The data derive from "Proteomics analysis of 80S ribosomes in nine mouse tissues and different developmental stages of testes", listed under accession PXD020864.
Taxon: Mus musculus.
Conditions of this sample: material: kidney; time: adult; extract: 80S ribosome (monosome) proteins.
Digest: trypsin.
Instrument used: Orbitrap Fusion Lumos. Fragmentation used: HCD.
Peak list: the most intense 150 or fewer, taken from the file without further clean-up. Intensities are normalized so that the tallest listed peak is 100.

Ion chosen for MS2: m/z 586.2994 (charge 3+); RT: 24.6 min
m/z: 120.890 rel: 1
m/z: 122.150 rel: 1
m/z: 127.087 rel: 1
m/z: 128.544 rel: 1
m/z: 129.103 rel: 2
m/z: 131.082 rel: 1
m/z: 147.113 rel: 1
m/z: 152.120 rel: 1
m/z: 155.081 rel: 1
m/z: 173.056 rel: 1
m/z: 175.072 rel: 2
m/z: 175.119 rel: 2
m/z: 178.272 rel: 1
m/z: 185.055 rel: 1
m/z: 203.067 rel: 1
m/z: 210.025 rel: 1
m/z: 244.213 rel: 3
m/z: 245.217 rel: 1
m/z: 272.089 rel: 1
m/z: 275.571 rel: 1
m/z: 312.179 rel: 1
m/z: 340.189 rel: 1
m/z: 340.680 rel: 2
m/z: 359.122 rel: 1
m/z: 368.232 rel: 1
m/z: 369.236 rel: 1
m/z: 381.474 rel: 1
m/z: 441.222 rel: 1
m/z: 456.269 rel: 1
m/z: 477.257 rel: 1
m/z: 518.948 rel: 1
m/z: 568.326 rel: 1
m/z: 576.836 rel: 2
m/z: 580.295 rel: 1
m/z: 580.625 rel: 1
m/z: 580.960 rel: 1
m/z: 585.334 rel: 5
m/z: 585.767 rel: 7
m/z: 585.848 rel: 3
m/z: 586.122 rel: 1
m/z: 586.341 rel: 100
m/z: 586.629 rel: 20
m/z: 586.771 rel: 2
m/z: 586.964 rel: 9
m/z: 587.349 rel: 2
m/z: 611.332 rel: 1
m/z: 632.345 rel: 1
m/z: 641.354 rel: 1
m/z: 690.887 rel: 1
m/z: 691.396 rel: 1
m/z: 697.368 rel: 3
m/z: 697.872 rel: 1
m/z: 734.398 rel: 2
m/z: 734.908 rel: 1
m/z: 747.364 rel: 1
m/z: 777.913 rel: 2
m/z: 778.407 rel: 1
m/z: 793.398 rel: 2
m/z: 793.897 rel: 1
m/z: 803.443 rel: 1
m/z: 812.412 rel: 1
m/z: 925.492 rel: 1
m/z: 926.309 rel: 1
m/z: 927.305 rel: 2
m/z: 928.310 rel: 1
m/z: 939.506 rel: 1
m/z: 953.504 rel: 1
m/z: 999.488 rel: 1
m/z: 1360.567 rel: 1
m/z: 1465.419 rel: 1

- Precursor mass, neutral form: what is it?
  From (m/z − 1.00728) × 3 we get 1755.876 Da.

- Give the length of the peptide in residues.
  The peptide has 15 residues.

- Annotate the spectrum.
  175.119 y1
312.179 y2
441.222 y3
697.368 y5
812.412 y6
925.492 y7
576.836 y9(2+)
641.354 y10(2+)
690.887 y11(2+)
734.398 y12(2+)
777.913 y13(2+)
518.948 y13(3+)
203.067 b2
340.189 y5-H2O(2+)
340.680 y5-NH3(2+)
568.326 y9-NH3(2+)
632.345 y10-H2O(2+)
185.055 b2-H2O
272.089 b3-H2O
359.122 b4-H2O
175.072 a2
580.295 precursor-H2O(3+)
580.625 precursor-H2O(3+) iso1
580.960 precursor-H2O(3+) iso2

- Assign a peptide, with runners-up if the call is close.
  DSSSVEKVLDQKEHR
Match confidence: secure, 99%
Close rivals: nothing close